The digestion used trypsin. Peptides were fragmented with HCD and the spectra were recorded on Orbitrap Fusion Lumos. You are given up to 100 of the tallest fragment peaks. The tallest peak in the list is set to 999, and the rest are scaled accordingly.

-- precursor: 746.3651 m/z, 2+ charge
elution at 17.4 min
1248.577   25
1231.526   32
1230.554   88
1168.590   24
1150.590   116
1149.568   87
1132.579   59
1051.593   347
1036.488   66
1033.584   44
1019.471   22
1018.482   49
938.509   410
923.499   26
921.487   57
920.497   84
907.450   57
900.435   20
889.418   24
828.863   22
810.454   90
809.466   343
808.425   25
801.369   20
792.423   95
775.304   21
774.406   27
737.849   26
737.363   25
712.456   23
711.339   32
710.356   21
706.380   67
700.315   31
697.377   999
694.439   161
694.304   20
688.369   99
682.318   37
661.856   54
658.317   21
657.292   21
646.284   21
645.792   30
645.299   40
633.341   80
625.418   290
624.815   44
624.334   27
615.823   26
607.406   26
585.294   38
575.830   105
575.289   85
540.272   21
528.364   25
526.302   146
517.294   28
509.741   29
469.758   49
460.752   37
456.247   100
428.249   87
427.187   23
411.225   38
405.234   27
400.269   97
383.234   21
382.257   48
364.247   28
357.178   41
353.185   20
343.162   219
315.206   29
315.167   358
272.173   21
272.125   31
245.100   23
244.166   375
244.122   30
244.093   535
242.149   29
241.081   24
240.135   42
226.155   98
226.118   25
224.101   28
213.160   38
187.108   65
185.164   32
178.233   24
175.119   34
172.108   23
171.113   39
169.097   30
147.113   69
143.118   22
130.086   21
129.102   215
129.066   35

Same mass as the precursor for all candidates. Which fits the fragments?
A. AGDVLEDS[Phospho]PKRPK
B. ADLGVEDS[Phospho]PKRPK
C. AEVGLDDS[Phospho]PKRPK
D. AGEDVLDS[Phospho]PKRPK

Candidate A: AGDVLEDS[Phospho]PKRPK. Match counts for b and y ions: 18 for A, 13 for B, 11 for C and 11 for D.

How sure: almost certain
Peak labels: 697.377 (p-H3PO4++); 244.093 (b3); 938.509 (y8-H3PO4); 244.166 (y2); 315.167 (a4); 1051.593 (y9-H3PO4); 809.466 (y7-H3PO4); 625.418 (y5); 343.162 (b4); 129.102 (y1-H2O); 694.439 (y6-H3PO4); 526.302 (y9-H3PO4++); 1150.590 (b11-H3PO4); 575.830 (y10-H3PO4++); 456.247 (b5); 226.155 (y2-H2O); 400.269 (y3); 792.423 (y6); 1230.554 (b11-H2O); 1149.568 (y9); 428.249 (a5); 575.289 (y9++); 633.341 (y11-H3PO4++); 147.113 (y1); 1036.488 (y8); 907.450 (y7); 661.856 (y12-H3PO4++); 1018.482 (y8-H2O); 469.758 (y8-H3PO4++); 382.257 (y3-H2O); 624.815 (y10++); 585.294 (b6); 213.160 (int VL); 682.318 (b7-H2O); 129.066 (b2); 185.164 (int VL-CO); 1231.526 (b11-NH3); 272.125 (int GDV); 700.315 (b7); 509.741 (y8-H2O++); 405.234 (y7-H3PO4++); 774.406 (y6-H2O); 624.334 (b12-H3PO4++); 615.823 (y10-H2O++); 737.849 (p-NH3++); 737.363 (p-H2O++); 528.364 (y4); 1248.577 (b11); 1019.471 (y8-NH3); 130.086 (y1-NH3)